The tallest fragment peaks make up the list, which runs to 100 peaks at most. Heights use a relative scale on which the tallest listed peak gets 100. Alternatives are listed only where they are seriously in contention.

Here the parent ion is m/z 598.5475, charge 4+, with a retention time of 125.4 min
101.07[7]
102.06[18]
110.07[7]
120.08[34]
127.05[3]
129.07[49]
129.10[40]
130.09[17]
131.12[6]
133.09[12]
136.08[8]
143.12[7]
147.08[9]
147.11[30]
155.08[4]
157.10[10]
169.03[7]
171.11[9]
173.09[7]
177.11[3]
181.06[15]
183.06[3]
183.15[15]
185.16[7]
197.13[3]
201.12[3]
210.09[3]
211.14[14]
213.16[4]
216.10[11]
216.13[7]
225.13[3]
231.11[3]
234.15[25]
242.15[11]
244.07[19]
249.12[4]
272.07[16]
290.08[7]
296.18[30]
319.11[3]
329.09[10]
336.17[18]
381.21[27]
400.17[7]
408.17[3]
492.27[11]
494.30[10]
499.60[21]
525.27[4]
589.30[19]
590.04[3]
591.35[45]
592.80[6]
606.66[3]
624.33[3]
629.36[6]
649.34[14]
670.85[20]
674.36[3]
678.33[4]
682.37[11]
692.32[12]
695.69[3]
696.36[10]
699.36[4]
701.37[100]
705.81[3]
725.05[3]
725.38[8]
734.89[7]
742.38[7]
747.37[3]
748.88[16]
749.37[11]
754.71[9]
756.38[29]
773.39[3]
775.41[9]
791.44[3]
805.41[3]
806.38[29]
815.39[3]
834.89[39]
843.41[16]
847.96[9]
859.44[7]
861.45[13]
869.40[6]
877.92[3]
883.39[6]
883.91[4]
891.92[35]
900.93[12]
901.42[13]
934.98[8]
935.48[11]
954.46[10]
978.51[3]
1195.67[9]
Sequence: EC[Carbamidomethyl]GVENIRRAESLN[Deamidated]GNPLFSK
How sure: likely
Other possibilities: EC[Carbamidomethyl]GVENIRRAESLNGN[Deamidated]PLFSK [long shot]; EC[Carbamidomethyl]GVEN[Deamidated]IRRAESLNGNPLFSK [long shot]
Localization is not certain.
Protein's organism: Homo sapiens
Precursor neutral mass: 2390.161 Da
Annotated peaks (top candidate): y19+++ (701.37), y5 (591.35), y1-H2O (129.10), b15-H2O++ (834.89), b16-H2O++ (891.92), imm F (120.08), y5++ (296.18), y1 (147.11), b14-H2O++ (806.38), y3 (381.21), y2 (234.15), a1 (102.06), y1-NH3 (130.09), b2-H2O (272.07), internal PL-CO (183.15), y17+++ (649.34), internal PL (211.14), b12-H2O++ (692.32), b16++ (900.93), y18+++ (682.37), internal GV (157.10), b3-H2O (329.09), y4 (494.30), y20+++ (754.71), b2 (290.08), y2-H2O (216.13), b14++ (815.39), internal SL (201.12)

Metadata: The sample comes from Homo sapiens. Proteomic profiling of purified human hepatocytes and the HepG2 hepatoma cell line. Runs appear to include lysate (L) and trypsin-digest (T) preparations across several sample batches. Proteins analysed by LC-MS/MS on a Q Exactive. Conditions of this sample: method: Q Exactive, LC-MS/MS. The peptides come from proteins digested with trypsin. The fragments were produced by HCD.